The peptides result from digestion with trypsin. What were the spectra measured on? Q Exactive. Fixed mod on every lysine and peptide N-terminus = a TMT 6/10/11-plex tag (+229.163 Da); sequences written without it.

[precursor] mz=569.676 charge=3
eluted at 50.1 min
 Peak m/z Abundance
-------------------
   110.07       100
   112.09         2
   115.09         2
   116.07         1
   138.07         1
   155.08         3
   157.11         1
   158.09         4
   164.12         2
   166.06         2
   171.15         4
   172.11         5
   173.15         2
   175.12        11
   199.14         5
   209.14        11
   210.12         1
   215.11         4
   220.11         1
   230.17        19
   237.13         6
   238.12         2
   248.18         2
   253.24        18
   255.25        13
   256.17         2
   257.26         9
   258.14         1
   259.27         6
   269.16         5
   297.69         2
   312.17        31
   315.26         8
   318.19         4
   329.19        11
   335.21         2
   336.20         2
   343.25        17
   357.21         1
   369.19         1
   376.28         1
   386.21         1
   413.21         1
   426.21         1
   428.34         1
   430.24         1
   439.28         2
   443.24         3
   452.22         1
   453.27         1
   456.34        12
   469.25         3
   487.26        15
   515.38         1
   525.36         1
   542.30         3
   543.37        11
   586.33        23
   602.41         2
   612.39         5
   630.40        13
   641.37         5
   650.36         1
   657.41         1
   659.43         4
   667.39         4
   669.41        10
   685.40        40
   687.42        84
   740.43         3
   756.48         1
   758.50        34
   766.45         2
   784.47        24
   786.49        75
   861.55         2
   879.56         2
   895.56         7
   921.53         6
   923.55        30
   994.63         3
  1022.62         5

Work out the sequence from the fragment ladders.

With a charge of 3+, the precursor at m/z 569.676 amounts to 1706.006 Da as a neutral molecule.

y series, C-terminal end first, starting from the mass of water plus a proton (19.018):
y1 175.12: +156.10 = R
y3 329.19: +154.07 = a gap consistent with G + P
y4 430.24: +101.05 = T
y5 487.26: +57.02 = G
y6 586.33: +99.07 = V
y7 685.40: +99.07 = V
y8 784.47: +99.07 = V
y9 921.53: +137.06 = H
Intact peptide (MH+) less the final y ion: 785.48 = residues left unassigned

From the N-terminus, the b series, with one proton (1.007) as its origin:
b1 343.25: +342.24 = L/I with the terminal +229.16
b2 456.34: +113.09 = L/I
b3 543.37: +87.03 = S
b4 630.40: +87.03 = S
b5 687.42: +57.02 = G
b6 786.49: +99.07 = V
b7 923.55: +137.06 = H
b8 1022.62: +99.07 = V

That gives LLSSGVHVVVGT(154.07 Da)R; these steps do not settle the rest. L is written for L/I.

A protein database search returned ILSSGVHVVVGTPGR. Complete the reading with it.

154.07 Da is PG, whose residues add up to 154.074.
The whole peptide comes to 1706.004 Da, against 1706.006 measured.

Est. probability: 99%
Annotation: 110.07 H immonium | 112.09 R-NH3 immonium | 155.08 internal-PG | 157.11 y1-H2O | 158.09 y1-NH3 | 171.15 internal-VV-CO | 175.12 y1 | 199.14 internal-VV | 209.14 internal-VH-CO | 215.11 y2-NH3 | 230.17 tag ion | 237.13 internal-VH | 256.17 internal-VVG | 258.14 internal-VGT | 312.17 y3-NH3 | 315.26 a1 | 329.19 y3 | 336.20 internal-VHV | 343.25 b1 | 357.21 internal-VVGT | 413.21 y4-NH3 | 428.34 a2 | 430.24 y4 | 453.27 b7-H2O^2+ | 456.34 b2 | 469.25 y5-H2O | 487.26 y5 | 515.38 a3 | 525.36 b3-H2O | 543.37 b3 | 586.33 y6 | 602.41 a4 | 612.39 b4-H2O | 630.40 b4 | 659.43 a5 | 667.39 y7-H2O | 669.41 b5-H2O | 685.40 y7 | 687.42 b5 | 758.50 a6 | 766.45 y8-H2O | 784.47 y8 | 786.49 b6 | 895.56 a7 | 921.53 y9 | 923.55 b7 | 994.63 a8 | 1022.62 b8